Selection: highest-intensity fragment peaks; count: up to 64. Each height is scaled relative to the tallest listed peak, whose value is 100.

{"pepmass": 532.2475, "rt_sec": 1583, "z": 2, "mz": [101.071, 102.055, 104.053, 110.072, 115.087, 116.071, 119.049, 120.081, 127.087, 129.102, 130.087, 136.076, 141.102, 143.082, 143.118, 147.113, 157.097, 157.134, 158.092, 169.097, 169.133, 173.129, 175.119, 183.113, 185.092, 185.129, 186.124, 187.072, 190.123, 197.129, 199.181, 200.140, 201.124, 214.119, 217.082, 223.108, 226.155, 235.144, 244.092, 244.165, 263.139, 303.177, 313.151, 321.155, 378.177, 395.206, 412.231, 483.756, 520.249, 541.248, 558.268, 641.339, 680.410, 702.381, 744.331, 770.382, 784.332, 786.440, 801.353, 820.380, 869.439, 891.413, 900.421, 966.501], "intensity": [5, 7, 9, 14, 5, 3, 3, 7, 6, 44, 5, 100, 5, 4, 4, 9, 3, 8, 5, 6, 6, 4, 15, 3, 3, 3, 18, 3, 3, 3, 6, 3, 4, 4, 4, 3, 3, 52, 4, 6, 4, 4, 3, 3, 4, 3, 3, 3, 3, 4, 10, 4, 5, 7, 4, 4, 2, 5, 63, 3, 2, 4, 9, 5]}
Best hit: YVGGEYGYR
P(correct): 0.99
Elemental formula: C49H66N12O15
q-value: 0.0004
Neutral mass: 1062.480 Da
Ion assignments: 102.055: immonium E, 129.102: internal-VG-CO, 136.076: immonium Y, 157.097: internal-VG, 158.092: y1-NH3, 175.119: y1, 187.072: internal-GE, 235.144: a2, 244.092: internal-GGE, 263.139: b2, 321.155: y2-NH3, 378.177: y3-NH3, 395.206: y3, 558.268: y4, 744.331: y6, 784.332: y7-NH3, 801.353: y7, 900.421: y8
Likely interfering peptide: NVEGLDPVETQHQK, charge 3, m/z 531.93; its peaks: 147.113: y1, 214.119: b2, 412.231: y3, 641.339: y5, 770.382: y6, 966.501: y8

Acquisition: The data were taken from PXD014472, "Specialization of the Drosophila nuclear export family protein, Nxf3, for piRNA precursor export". Taxonomy: Drosophila melanogaster. Experimental condition: strain: w1118; material: ovary; genotype: wild type (control); time: 3-5 days old; treatment: Nxf3 immunoprecipitation; extract: anti-Nxf3 immunoprecipitate, on-bead trypsin digest. Protease: trypsin. For these measurements the instrument was Q Exactive HF and fragmentation was done by HCD.